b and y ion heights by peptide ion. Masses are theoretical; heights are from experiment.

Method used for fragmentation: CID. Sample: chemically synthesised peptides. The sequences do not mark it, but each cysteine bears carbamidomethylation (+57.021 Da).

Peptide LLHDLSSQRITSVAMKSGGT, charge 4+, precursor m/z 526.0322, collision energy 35
```text
[177.087, 1] <y2>;
[225.121, 1] <y5(2+)>;
[227.175, 2] <b2>;
[234.108, 1] <y3>;
[240.134, 1] <b4(2+)>;
[290.642, 9] <y6(2+)>;
[296.676, 1] <b5(2+)>;
[321.140, 2] <y4>;
[326.160, 48] <y7(2+)>;
[340.192, 1] <b6(2+)>;
[350.861, 1] <b9(3+)>;
[364.234, 2] <b3>;
[375.694, 8] <y8(2+)>;
[383.708, 1] <b7(2+)>;
[388.556, 1] <b10(3+)>;
[403.220, 1] <y12(3+)>;
[419.210, 2] <y9(2+)>;
[422.238, 4] <b11(3+)>;
[447.738, 1] <b8(2+)>;
[449.235, 34] <y5>;
[451.249, 11] <b12(3+)>;
[479.261, 5] <b4>;
[503.928, 6] <y15(3+)>;
[525.788, 1] <b9(2+)>;
[526.276, 1] <y11(2+)>;
[541.622, 1] <y16(3+)>;
[551.631, 6] <b15(3+)>;
[579.965, 64] <y17(3+)>;
[580.276, 64] <y6>;
[582.330, 13] <b10(2+)>;
[592.345, 4] <b5>;
[594.329, 7] <b16(3+)>;
[604.327, 3] <y12(2+)>;
[623.340, 4] <b17(3+)>;
[625.651, 7] <y18(3+)>;
[642.347, 5] <b18(3+)>;
[651.313, 58] <y7>;
[661.354, 27] <b19(3+)>;
[663.346, 10] <y19(3+)>;
[668.356, 67] <y13(2+)>;
[676.370, 90] <b12(2+)>;
[679.377, 3] <b6>;
[711.872, 12] <y14(2+)>;
[725.904, 100] <b13(2+)>;
[750.381, 9] <y8>;
[755.388, 1] <y15(2+)>;
[761.423, 72] <b14(2+)>;
[766.409, 1] <b7>;
[811.930, 1] <y16(2+)>;
[826.943, 11] <b15(2+)>;
[837.413, 1] <y9>;
[869.444, 1] <y17(2+)>;
[894.468, 1] <b8>;
[934.507, 1] <b17(2+)>;
[937.973, 1] <y18(2+)>;
[938.461, 1] <y10>;
[991.528, 1] <b19(2+)>;
[994.515, 1] <y19(2+)>;
[1050.569, 1] <b9>;
[1163.653, 1] <b10>;
[1264.701, 1] <b11>;
[1335.705, 1] <y13>
```

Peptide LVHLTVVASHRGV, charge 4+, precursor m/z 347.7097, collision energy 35
```text
[118.086, 1] <y1>;
[166.108, 1] <y3(2+)>;
[175.108, 1] <y2>;
[175.613, 1] <b3(2+)>;
[185.771, 1] <y5(3+)>;
[209.450, 1] <y6(3+)>;
[213.160, 1] <b2>;
[232.155, 3] <b4(2+)>;
[234.638, 2] <y4(2+)>;
[242.473, 2] <y7(3+)>;
[275.496, 2] <y8(3+)>;
[278.154, 3] <y5(2+)>;
[282.679, 4] <b5(2+)>;
[309.179, 4] <y9(3+)>;
[313.672, 10] <y6(2+)>;
[331.209, 2] <y3>;
[332.213, 5] <b6(2+)>;
[350.219, 1] <b3>;
[353.210, 1] <b10(3+)>;
[363.206, 19] <y7(2+)>;
[381.747, 1] <b7(2+)>;
[392.560, 23] <y11(3+)>;
[405.244, 1] <b11(3+)>;
[412.741, 19] <y8(2+)>;
[417.266, 1] <b8(2+)>;
[424.251, 3] <b12(3+)>;
[425.582, 100] <y12(3+)>;
[463.264, 7] <y9(2+)>;
[463.303, 7] <b4>;
[468.268, 3] <y4>;
[519.806, 6] <y10(2+)>;
[529.311, 1] <b10(2+)>;
[555.300, 4] <y5>;
[564.350, 3] <b5>;
[588.336, 1] <y11(2+)>;
[626.337, 4] <y6>;
[637.870, 1] <y12(2+)>;
[663.419, 1] <b6>;
[725.405, 1] <y7>;
[762.487, 1] <b7>
```

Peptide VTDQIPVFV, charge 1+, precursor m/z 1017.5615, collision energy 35
```text
[316.150, 1] <b3>;
[364.223, 1] <y3>;
[444.209, 3] <b4>;
[461.276, 100] <y4>;
[557.293, 36] <b5>;
[574.360, 5] <y5>;
[654.346, 3] <b6>;
[702.419, 2] <y6>;
[753.414, 32] <b7>;
[817.445, 1] <y7>;
[900.483, 76] <b8>;
[918.493, 1] <y8>
```